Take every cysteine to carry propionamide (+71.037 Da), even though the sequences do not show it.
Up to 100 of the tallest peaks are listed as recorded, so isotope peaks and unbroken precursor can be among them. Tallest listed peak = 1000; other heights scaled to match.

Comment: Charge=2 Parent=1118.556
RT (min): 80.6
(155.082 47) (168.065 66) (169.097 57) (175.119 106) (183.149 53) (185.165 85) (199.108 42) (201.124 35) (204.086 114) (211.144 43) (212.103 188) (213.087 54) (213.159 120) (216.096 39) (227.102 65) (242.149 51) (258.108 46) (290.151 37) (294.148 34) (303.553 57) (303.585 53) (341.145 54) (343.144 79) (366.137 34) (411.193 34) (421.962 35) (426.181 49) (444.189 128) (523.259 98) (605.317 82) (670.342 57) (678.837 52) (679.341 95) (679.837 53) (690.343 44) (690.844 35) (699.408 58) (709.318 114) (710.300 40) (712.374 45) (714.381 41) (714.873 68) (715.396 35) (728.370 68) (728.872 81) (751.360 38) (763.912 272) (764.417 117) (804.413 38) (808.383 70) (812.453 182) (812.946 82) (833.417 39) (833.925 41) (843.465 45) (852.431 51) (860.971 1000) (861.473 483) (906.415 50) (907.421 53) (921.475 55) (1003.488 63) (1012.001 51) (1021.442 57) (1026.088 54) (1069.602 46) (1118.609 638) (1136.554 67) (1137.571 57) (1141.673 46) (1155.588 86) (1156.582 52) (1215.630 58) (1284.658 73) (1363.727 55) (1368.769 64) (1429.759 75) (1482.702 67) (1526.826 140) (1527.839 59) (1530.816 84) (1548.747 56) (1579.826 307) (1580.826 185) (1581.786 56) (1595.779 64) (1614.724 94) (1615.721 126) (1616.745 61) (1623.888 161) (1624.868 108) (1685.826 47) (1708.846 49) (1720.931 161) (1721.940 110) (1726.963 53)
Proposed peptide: GAEEEPPPPLQAVLVADSFNR, probability 0.90
Calculated monoisotopic mass: 2235.1172 Da | Explained intensity: 37% | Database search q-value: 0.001 | From protein: Translation initiation factor eIF2B subunit epsilon (EIF2B5, E1BPB3) | Protein positions: 41-61 | Species: Bos taurus | Precursor neutral mass: 2235.097 Da | Order not fixed by the main ion series: G1-E3, P9-V13, A16-D17, S18-N20
Fragment annotation:
y(16)++	860.971
y(16)++ isotope	861.473
y(14)++	763.912
y(15)++	812.453
y(16)	1720.931
y(15)	1623.888
y(14)	1526.826
y(14)++ isotope	764.417
y(6)	709.318
y(16) isotope	1721.940
y(1)	175.119
y(4)	523.259
y(13)	1429.759
y(7)	808.383
y(14) isotope	1527.839
b(16)-NH3	1581.786
y(8)	921.475
b(3)	258.108
b(7)	710.300
y(13)++	715.396

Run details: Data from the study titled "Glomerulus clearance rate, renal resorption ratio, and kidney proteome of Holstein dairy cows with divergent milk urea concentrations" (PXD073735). Source organism: Bos taurus. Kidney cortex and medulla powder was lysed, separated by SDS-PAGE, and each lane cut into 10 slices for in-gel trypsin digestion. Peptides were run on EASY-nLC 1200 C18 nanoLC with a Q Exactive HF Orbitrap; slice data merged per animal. Experimental condition: strain: German Holstein; material: kidney cortex and medulla; medium: total mixed ration, 15% crude protein. Proteolytic enzyme: trypsin. Acquisition was done on Q Exactive HF.